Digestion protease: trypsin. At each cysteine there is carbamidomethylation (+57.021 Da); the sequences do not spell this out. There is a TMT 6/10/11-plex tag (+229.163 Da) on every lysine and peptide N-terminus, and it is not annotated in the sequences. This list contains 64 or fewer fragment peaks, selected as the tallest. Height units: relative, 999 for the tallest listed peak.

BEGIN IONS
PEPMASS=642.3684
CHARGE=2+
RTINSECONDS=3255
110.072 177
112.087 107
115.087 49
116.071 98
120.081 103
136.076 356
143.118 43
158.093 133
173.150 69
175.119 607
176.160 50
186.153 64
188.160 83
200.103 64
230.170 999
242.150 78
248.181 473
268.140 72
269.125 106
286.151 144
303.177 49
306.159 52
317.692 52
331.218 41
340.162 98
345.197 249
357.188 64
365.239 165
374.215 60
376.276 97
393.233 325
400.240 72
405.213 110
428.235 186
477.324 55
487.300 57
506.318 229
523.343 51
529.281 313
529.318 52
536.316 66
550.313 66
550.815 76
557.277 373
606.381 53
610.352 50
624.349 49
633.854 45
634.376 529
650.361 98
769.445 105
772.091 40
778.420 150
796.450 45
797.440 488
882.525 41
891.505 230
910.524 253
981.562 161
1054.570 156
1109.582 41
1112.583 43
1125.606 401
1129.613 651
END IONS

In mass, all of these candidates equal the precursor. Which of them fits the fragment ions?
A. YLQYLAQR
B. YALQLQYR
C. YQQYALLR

A, YLQYLAQR.

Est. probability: 99%
Fragment matches: 112.087 [immonium R-NH3] | 136.076 [immonium Y] | 158.093 [y1-NH3+] | 175.119 [y1+] | 200.103 [internal AQ] | 230.170 [tag ion] | 242.150 [internal LQ] | 286.151 [y2-NH3+] | 303.177 [y2+] | 357.188 [y3-NH3+] | 365.239 [a1+] | 374.215 [y3+] | 393.233 [b1+] | 405.213 [internal LQY] | 487.300 [y4+] | 506.318 [b2+] | 606.381 [a3+] | 633.854 [precursor-NH3++] | 634.376 [b3+] | 650.361 [y5+] | 769.445 [a4+] | 778.420 [y6+] | 797.440 [b4+] | 882.525 [a5+] | 891.505 [y7+] | 910.524 [b5+] | 981.562 [b6+]